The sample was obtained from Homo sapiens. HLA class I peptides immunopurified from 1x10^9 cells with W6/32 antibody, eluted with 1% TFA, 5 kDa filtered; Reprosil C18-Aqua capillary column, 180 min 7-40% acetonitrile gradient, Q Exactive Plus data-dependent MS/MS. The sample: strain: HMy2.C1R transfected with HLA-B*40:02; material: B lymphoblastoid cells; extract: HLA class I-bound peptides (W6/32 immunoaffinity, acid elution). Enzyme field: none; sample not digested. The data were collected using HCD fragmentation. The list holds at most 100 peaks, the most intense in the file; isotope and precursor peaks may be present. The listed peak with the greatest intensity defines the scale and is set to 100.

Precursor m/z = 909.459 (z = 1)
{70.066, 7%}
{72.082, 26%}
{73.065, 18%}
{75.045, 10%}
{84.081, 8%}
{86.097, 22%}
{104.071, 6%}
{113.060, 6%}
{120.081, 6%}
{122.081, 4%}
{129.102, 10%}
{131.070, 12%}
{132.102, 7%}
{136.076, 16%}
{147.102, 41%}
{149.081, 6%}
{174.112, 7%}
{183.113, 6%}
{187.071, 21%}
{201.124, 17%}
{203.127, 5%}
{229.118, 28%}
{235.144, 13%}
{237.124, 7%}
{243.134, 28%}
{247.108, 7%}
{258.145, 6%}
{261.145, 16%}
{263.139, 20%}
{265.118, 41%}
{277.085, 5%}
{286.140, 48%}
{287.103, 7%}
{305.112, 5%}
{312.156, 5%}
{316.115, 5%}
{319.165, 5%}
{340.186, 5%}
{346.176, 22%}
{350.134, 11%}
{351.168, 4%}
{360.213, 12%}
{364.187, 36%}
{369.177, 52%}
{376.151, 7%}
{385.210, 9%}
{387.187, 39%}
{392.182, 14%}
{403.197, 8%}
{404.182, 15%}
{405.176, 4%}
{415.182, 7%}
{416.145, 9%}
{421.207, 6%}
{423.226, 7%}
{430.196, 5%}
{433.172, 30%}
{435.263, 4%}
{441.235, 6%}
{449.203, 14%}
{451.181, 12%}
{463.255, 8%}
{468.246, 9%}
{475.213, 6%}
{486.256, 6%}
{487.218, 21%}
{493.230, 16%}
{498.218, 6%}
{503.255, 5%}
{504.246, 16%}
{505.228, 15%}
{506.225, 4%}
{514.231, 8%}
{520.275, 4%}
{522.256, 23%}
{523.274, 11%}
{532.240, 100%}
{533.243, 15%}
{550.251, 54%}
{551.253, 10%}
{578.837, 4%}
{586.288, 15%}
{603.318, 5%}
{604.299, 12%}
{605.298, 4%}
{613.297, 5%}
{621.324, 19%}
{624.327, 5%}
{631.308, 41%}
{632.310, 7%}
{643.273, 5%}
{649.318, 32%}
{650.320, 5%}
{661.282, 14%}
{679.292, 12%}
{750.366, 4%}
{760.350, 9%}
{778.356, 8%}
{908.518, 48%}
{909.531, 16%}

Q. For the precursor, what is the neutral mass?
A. 908.452 Da; that is (m/z − 1.00728) times 1.

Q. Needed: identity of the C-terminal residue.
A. L/I (leucine or isoleucine).

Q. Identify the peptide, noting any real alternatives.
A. GEVTYVEL
Confidence: 95%

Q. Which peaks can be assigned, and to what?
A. 72.082 immonium V | 86.097 immonium L/I | 132.102 y1 | 136.076 immonium Y | 187.071 b2 | 243.134 y2-H2O | 258.145 a3 | 261.145 y2 | 286.140 b3 | 346.176 internal VTY-H2O | 360.213 y3 | 364.187 internal VTY | 369.177 b4-H2O | 387.187 b4 | 392.182 internal YVE | 463.255 internal VTYV | 493.230 internal EVTY | 522.256 a5 | 523.274 y4 | 532.240 b5-H2O | 533.243 b5-H2O isotope | 550.251 b5 | 551.253 b5 isotope | 621.324 a6 | 624.327 y5 | 631.308 b6-H2O | 632.310 b6-H2O isotope | 649.318 b6 | 650.320 b6 isotope | 750.366 a7 | 760.350 b7-H2O | 778.356 b7

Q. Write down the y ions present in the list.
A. y1, y2, y3, y4 and y5.

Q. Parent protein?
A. Heterogeneous nuclear ribonucleoprotein M (HNRNPM, P52272), residues 96 to 103 (not unique: other genes encoding it, 1).